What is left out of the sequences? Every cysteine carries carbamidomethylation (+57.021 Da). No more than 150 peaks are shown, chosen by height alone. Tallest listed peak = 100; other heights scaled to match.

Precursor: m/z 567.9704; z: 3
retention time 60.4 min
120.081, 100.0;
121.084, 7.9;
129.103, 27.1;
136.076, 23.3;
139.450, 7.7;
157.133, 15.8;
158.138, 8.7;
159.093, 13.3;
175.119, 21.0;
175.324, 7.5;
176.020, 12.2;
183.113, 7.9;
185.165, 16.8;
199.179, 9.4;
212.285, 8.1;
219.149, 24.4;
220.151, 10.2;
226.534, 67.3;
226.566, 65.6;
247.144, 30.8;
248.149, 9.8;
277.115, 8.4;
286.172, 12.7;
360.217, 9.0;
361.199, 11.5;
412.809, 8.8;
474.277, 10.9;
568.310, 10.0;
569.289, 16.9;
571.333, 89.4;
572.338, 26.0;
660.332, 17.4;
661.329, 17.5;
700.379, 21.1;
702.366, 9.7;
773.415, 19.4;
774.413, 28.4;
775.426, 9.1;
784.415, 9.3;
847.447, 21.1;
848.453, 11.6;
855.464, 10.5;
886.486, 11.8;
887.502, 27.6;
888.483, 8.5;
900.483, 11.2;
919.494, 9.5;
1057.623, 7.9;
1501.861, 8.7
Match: VLKENAEAFEPIWR
Confidence: firm
Elemental formula: C79H120N20O22
Monoisotopic mass: 1700.8886 Da
Mass error: +0.4 ppm
Matched intensity: 39%
Bonds covered: 6 of 13
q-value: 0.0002
Residues whose order the peaks leave open: V1-E7, P11-I12
Annotated peaks: F immonium at 120.081; F immonium isotope at 121.084; W immonium at 159.093; y1 at 175.119; a2 at 185.165; y4^2+ at 286.172; y2 at 361.199; y4 at 571.333; y4 isotope at 572.338; y5 at 700.379; b7 at 784.415; y6 at 847.447; y6 isotope at 848.453; b8 at 855.464

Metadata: The sample analysed here came from Fomitopsis pinicola. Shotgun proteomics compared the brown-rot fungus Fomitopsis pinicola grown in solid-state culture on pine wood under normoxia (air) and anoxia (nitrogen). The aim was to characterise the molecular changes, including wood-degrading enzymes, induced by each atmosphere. Peptides were generated by digestion with trypsin. The instrument used was Orbitrap Exploris 480.